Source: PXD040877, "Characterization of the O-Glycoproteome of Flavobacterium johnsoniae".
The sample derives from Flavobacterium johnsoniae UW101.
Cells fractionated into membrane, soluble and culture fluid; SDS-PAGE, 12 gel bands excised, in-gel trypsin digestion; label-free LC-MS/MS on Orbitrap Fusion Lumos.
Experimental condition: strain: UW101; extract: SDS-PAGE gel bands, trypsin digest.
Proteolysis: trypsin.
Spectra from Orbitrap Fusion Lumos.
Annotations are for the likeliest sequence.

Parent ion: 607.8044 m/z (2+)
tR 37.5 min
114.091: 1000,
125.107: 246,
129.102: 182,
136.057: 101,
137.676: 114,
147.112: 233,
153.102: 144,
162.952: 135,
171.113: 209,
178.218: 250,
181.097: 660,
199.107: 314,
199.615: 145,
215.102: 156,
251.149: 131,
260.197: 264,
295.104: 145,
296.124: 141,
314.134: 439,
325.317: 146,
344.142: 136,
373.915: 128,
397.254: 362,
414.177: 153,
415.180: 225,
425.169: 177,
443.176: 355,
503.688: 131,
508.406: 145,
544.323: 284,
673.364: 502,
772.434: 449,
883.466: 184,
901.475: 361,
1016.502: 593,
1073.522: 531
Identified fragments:
147.112	y1
260.197	y2
397.254	y3
544.323	y4
673.364	y5
772.434	y6
901.475	y7
1016.502	y8
1073.522	y9
199.107	b2
314.134	b3
443.176	b4
129.102	y1-H2O
883.466	y7-H2O
181.097	b2-H2O
296.124	b3-H2O
425.169	b4-H2O
114.091	a1
171.113	a2
415.180	a4
251.149	internal HL
344.142	internal DEV
414.177	internal EFH
ID: (+42.01)-VGDEVEFHLK
Posterior probability: 0.85
Mods: acetylation on the N-terminus
Monoisotopic mass: 1213.5979 Da
Bonds covered: 9 of 9
Protein match: Copper-containing nitrite reductase (Fjoh_2418, A5FH74)
Residues: 101-110
Protein's organism: Flavobacterium johnsoniae
Stretches of unproven order: none